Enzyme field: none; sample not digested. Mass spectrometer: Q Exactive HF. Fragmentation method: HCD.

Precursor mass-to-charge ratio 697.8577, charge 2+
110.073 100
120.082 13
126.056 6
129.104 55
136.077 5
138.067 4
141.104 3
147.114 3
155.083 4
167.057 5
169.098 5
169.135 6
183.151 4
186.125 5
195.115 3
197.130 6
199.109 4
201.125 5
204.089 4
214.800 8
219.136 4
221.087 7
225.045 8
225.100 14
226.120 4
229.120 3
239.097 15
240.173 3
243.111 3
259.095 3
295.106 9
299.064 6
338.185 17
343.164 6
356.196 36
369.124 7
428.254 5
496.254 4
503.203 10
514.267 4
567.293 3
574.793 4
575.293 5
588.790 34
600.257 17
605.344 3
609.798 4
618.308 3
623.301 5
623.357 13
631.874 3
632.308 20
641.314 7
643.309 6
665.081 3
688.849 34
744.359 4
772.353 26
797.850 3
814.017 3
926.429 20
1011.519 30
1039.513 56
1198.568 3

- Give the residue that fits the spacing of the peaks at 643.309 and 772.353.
  The gap comes to 129.044. The residue that fits is glutamate (E), residue mass 129.043.

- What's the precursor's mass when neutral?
  The expression (m/z − 1.00728) × 2 evaluates to 1393.701 Da.

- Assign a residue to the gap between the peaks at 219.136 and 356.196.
  Here the gap is 137.060, a match for histidine (H) with its residue mass of 137.059.

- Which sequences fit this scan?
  {"REVEEEPGIHSL": 0.99}

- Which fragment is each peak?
  110.07 Imm-H, 155.08 internal PG, 201.13 y2-H2O, 219.14 y2, 225.10 internal HS, 229.12 internal EV, 259.10 internal EE, 338.19 y3-H2O, 356.20 y3, 496.25 b4-H2O, 514.27 b4, 588.79 b10(2+), 605.34 y6-H2O, 623.30 b11-H2O(2+), 623.36 y6, 632.31 b11(2+), 643.31 b5, 688.85 precursor-H2O(2+), 744.36 a6, 772.35 b6, 926.43 b8, 1011.52 a9, 1039.51 b9

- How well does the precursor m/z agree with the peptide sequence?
  Taking 697.8492 as the calculated m/z, the error equals +12.2 ppm.